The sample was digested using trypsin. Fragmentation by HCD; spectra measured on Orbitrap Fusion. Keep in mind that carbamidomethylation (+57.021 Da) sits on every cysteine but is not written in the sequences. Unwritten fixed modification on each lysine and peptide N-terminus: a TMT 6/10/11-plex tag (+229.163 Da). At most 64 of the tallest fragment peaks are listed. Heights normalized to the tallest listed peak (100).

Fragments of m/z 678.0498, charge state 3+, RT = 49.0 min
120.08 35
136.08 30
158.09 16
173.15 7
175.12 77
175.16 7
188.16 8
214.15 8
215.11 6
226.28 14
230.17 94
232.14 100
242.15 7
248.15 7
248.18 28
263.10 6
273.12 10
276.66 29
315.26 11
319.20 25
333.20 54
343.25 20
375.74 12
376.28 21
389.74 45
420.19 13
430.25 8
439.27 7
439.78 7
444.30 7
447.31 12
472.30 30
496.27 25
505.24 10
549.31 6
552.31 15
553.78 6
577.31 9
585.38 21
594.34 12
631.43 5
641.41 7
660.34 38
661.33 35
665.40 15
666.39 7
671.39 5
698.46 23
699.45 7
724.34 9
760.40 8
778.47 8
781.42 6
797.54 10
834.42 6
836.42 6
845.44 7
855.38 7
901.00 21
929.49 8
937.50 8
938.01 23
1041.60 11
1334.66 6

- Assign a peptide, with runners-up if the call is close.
  - LEILVEDKETGDGR, probability 99%

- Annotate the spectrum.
  y1-NH3 = 158.09 | y1 = 175.12 | y2-NH3 = 215.11 | tag ion = 230.17 | y2 = 232.14 | a1 = 315.26 | b1 = 343.25 | a2 = 444.30 | b2 = 472.30 | y7++ = 496.27 | y5 = 505.24 | y8++ = 553.78 | b3 = 585.38 | b4 = 698.46 | b5 = 797.54 | y13++ = 845.44 | b12++ = 901.00 | b7 = 1041.60 | y10 = 1334.66

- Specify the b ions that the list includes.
  b1, b2, b3, b4, b5, b7 and b12.

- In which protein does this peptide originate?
  Mediator of RNA polymerase II transcription subunit 14 (MED14, O60244), residues 250 to 263.